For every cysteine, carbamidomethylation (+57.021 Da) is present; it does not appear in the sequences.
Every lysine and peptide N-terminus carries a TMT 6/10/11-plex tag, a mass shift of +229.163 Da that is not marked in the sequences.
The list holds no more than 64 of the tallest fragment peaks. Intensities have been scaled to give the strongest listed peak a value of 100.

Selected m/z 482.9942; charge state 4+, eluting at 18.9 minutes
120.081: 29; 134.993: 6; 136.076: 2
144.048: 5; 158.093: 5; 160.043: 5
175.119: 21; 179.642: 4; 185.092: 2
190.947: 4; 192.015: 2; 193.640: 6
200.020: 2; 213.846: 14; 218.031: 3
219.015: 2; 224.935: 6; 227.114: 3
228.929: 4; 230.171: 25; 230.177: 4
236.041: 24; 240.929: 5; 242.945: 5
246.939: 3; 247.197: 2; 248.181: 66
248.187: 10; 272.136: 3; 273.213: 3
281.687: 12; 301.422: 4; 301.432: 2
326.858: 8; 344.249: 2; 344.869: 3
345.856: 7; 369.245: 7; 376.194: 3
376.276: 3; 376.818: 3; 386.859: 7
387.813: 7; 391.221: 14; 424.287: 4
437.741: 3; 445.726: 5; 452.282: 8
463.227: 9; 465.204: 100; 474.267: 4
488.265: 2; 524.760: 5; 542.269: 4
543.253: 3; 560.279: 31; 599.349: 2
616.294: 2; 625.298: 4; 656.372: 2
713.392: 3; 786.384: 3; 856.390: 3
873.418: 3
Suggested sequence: RM(ox)FGGSGTSSRPSSNR, 99%
Modified residues: oxidation on M2
Bond coverage: 8 of 15
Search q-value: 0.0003
Protein: Vimentin (Vim, P20152)
Protein positions: 13-28
Taxon: Mus musculus
Measured neutral mass: 1927.948 Da
Order not fixed by the main ion series: M2-F3, G4-S6, G7-T8, S9-R11, S14-N15
Matched peaks:
175.119	y1
376.194	y3
463.227	y4
560.279	y5
445.726	y8 2+
524.760	y10 2+
625.298	y13 2+
193.640	b1 2+
158.093	y1-NH3
272.136	y2-NH3
542.269	y5-H2O
543.253	y5-NH3
786.384	y7-NH3
873.418	y8-NH3
616.294	y13-H2O 2+
120.081	F immonium
230.171	intact tag

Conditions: Derived from Mus musculus. The sample: run type: fraction series; material: hippocampus; time: 12 months of age; extract: RIPA-insoluble fraction (8 M urea, 2% SDS); tmt mix: wild type and N40K transgenic; fraction: 15. Proteolysis was carried out with trypsin. Precursors were fragmented using HCD; instrument: Q Exactive HF.